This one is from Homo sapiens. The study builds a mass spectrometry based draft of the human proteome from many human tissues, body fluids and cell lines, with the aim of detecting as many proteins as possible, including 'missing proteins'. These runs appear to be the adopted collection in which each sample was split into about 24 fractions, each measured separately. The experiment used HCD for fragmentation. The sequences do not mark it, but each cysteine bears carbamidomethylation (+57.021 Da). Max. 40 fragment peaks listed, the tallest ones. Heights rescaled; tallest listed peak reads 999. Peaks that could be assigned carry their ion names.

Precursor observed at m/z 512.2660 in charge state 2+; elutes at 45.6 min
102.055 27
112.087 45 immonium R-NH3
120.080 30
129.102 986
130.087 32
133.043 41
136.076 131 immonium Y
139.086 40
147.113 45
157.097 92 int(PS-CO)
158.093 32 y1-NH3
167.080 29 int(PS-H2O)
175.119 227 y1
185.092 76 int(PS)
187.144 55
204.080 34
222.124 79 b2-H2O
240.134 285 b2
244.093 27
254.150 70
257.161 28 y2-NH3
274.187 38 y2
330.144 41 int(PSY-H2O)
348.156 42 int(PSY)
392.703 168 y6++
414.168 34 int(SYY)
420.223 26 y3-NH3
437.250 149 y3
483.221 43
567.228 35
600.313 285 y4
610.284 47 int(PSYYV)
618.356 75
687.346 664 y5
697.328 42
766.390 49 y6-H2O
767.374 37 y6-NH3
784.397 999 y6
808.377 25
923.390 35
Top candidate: [Gln->pyro-Glu]-QKPSYYVR
Confidence in the match: confident
Mods: cyclisation to pyroglutamate on the N-terminus
Share of listed intensity explained: 69%
Backbone bonds with an ion: 6 of 7
Source protein: Perilipin-2 (PLIN2, Q99541)
Protein's organism: Homo sapiens